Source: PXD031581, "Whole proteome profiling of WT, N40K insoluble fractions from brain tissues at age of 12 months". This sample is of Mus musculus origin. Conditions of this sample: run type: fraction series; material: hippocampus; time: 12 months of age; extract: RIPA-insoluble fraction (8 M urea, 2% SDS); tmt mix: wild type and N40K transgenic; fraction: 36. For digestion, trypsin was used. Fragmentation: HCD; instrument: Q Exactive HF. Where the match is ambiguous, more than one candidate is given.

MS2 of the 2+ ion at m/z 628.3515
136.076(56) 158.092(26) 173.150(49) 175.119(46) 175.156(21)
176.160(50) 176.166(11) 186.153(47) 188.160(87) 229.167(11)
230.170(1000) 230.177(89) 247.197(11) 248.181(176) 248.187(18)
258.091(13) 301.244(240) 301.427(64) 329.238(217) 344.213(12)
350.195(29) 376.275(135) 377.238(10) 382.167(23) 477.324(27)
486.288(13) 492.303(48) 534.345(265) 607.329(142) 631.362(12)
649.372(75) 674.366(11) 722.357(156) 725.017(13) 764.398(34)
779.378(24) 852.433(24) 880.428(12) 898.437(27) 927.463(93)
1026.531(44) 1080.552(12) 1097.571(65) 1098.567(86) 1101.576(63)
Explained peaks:
  230.170 tag ion
  534.345 y3
  301.244 a1
  329.238 b1
  722.357 b4
  607.329 b3
  376.275 y1
  927.463 y6
  649.372 y4
  136.076 immonium Y
  492.303 b2
  764.398 y5
  477.324 y2
  852.433 a6
  779.378 b5
  880.428 b6
  631.362 y4-H2O
Proposed sequence: [TMT6plex]-VYDDGTK[TMT6plex], 99%
Calculated mass: 1254.6862 Da; Bond coverage: 6 of 6; Protein's organism: Mus musculus; Residues whose order the peaks leave open: none